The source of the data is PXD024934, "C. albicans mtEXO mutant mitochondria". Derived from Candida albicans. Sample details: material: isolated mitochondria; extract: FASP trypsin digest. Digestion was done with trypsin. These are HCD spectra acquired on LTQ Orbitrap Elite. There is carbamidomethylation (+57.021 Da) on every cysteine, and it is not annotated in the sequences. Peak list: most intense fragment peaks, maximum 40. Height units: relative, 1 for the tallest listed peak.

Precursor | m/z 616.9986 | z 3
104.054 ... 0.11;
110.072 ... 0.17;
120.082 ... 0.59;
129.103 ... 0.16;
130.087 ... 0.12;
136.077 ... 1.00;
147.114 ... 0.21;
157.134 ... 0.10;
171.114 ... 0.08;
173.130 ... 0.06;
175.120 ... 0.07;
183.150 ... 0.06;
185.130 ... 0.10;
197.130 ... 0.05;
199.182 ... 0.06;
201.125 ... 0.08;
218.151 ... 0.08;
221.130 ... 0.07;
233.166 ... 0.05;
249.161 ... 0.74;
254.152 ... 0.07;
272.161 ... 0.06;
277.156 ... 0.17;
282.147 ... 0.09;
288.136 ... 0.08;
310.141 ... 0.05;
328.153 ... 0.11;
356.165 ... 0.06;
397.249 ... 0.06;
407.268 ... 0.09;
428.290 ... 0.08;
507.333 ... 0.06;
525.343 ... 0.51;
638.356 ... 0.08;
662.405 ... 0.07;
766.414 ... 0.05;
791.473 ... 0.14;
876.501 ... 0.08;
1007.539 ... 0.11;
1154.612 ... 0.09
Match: YILGTFFMDVHPPLAK
Probability: 0.99
Modified residues: none; Elemental formula: C90H133N19O21S; Cleavages seen: 9 of 15; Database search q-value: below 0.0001; Protein's organism: Candida albicans; Order not shown by the fragments: Y1-I2, L3-F6, D9-V10, P13-L14
Matched peaks:
104.054 ... 0.11 = imm(M);
110.072 ... 0.17 = imm(H);
120.082 ... 0.59 = imm(F);
129.103 ... 0.16 = y1-H2O;
130.087 ... 0.12 = y1-NH3;
136.077 ... 1.00 = imm(Y);
147.114 ... 0.21 = y1;
157.134 ... 0.10 = internal-LA-CO;
171.114 ... 0.08 = internal-LG;
173.130 ... 0.06 = unknown;
175.120 ... 0.07 = unknown;
183.150 ... 0.06 = unknown;
185.130 ... 0.10 = internal-LA;
197.130 ... 0.05 = unknown;
199.182 ... 0.06 = unknown;
201.125 ... 0.08 = y2-NH3;
218.151 ... 0.08 = y2;
221.130 ... 0.07 = unknown;
233.166 ... 0.05 = unknown;
249.161 ... 0.74 = a2;
254.152 ... 0.07 = internal-LGT-H2O;
272.161 ... 0.06 = internal-LGT;
277.156 ... 0.17 = b2;
282.147 ... 0.09 = unknown;
288.136 ... 0.08 = unknown;
310.141 ... 0.05 = unknown;
328.153 ... 0.11 = unknown;
356.165 ... 0.06 = unknown;
397.249 ... 0.06 = unknown;
407.268 ... 0.09 = unknown;
428.290 ... 0.08 = y4;
507.333 ... 0.06 = unknown;
525.343 ... 0.51 = y5;
638.356 ... 0.08 = unknown;
662.405 ... 0.07 = y6;
766.414 ... 0.05 = unknown;
791.473 ... 0.14 = unknown;
876.501 ... 0.08 = y8;
1007.539 ... 0.11 = y9;
1154.612 ... 0.09 = y10